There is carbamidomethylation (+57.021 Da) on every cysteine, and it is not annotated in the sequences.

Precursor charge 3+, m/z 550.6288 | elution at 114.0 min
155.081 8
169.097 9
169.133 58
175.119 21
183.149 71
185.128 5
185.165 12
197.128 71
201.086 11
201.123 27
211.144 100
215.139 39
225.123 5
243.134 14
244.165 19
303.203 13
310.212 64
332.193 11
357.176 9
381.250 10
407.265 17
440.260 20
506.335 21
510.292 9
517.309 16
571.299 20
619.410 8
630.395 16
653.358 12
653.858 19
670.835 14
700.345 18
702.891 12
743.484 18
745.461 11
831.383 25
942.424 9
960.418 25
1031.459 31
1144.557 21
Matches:
#1 PLVPVLAEMEMHGVK [99%]
Molecular formula: C74H124N18O20S2 | Monoisotopic mass: 1648.8681 Da | Source protein: DNA polymerase I (polA, Q5LLS7) | Residues the ladder does not order: P1-L2, G13-K15
Assignments:
303.203 → y3
440.260 → y4
571.299 → y5
700.345 → y6
831.383 → y7
960.418 → y8
1031.459 → y9
1144.557 → y10
670.835 → y12++
211.144 → b2
310.212 → b3
407.265 → b4
506.335 → b5
619.410 → b6
942.424 → y8-H2O
183.149 → a2
169.133 → internal-VP-CO
185.128 → internal-LA
197.128 → internal-VP
201.086 → internal-AE
381.250 → internal-PVLA
510.292 → internal-PVLAE

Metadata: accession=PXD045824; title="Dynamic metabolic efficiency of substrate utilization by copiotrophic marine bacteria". The study covers Alteromonas macleodii and Ruegeria pomeroyi DSS-3. Recorded for this sample: strain: DSS-3; material: cells; medium: acetate. The protein sample was treated with trypsin for digestion. Acquired on Orbitrap Fusion.